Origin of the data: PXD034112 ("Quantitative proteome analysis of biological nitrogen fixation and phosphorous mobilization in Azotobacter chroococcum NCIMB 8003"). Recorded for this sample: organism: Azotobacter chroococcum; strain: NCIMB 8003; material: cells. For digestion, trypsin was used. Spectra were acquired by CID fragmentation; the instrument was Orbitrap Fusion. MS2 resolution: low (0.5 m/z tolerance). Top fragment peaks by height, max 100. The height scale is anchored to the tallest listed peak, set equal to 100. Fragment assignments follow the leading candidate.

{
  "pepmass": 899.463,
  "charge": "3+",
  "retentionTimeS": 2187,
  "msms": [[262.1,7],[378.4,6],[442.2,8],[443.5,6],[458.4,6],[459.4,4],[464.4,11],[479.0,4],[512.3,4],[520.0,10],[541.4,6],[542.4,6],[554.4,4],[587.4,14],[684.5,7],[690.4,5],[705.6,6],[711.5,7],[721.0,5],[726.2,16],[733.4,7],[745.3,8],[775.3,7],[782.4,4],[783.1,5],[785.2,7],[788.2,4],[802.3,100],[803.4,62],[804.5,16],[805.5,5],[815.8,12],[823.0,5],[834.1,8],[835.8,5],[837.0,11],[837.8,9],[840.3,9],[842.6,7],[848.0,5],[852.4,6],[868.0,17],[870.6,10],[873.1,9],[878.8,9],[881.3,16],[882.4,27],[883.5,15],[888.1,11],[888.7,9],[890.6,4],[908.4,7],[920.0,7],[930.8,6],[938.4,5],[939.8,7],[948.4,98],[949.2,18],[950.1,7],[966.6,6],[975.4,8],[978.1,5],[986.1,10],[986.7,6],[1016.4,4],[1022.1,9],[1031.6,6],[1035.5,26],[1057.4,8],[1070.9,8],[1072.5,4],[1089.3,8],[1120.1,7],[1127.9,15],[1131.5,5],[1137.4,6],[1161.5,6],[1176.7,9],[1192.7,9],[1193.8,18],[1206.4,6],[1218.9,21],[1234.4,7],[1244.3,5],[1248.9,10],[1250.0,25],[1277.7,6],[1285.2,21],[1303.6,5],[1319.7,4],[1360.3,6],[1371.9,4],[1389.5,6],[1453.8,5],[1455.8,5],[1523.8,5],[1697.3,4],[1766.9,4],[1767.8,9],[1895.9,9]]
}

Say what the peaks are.
262.1,y2 +SR
520.0,y4 +EE
802.3,y7 +PNA
815.8,y15^2+
986.1,y18^2+ +NNL
1035.5,y19^2+ +V
1070.9,y20^2+ +A
1127.9,y21^2+ +N
1192.7,y22^2+ +E
1248.9,y23^2+ +I
442.2,b4
726.2,b7 +NAV
840.3,b8 +N
733.4,b14^2+
890.6,b17^2+ +TVN
948.4,b18^2+ +D
785.2,y7-NH3
881.3,b17-H2O^2+
803.4,y7 iso1

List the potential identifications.
KAIENAVNNLRGGQTVNDPNAEESR
Match probability: 0.99

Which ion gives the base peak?
That's y7 at m/z 802.3, in other words the last 7 residues (PNAEESR), charge 1+.

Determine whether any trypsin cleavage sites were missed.
2, after K1 and R11.

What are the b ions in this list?
b4, b7, b8, b14, b17 and b18.